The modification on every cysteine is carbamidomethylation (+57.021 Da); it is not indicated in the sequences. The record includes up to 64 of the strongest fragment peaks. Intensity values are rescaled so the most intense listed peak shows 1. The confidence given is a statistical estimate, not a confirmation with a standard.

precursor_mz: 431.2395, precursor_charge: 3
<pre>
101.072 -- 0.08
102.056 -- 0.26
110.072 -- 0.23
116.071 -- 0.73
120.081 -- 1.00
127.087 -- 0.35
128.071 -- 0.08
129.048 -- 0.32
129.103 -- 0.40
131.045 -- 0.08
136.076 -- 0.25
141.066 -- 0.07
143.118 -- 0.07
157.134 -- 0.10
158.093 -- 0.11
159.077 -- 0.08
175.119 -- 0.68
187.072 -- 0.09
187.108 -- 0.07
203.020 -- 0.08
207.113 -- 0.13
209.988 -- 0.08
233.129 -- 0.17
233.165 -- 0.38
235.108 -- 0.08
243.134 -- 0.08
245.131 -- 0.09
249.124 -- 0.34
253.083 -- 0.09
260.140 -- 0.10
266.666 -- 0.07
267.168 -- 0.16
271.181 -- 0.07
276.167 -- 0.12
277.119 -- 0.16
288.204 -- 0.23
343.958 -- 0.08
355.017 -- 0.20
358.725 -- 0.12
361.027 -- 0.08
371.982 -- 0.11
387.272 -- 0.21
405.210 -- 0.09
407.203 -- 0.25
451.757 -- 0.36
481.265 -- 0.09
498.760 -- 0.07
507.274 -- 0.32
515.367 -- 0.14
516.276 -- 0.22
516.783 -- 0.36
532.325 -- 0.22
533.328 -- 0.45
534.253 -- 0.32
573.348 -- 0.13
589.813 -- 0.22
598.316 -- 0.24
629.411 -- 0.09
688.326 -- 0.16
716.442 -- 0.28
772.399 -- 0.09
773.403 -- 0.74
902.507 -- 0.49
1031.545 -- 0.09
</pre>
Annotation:
102.056: imm E
120.081: imm F
158.093: y1-NH3
175.119: y1
233.165: a2
288.204: y2
358.725: y6++
387.272: y3
451.757: y8++
507.274: y9-H2O++
515.367: y4
516.276: y9++
589.813: y10++
629.411: y5
716.442: y6
902.507: y8
1031.545: y9
Likeliest peptide: IFEGESNKVLR (high, 99%)
Modified residues: none
Elemental formula: C57H94N16O18
Mass error: +2.7 ppm
Intensity explained: 38%
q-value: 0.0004
Neutral mass: 1290.697 Da

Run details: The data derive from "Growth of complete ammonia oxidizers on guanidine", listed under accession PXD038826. Sample species: Candidatus Nitrospira inopinata. The protease here was trypsin. Fragment spectra were generated by HCD and measured on Q Exactive HF.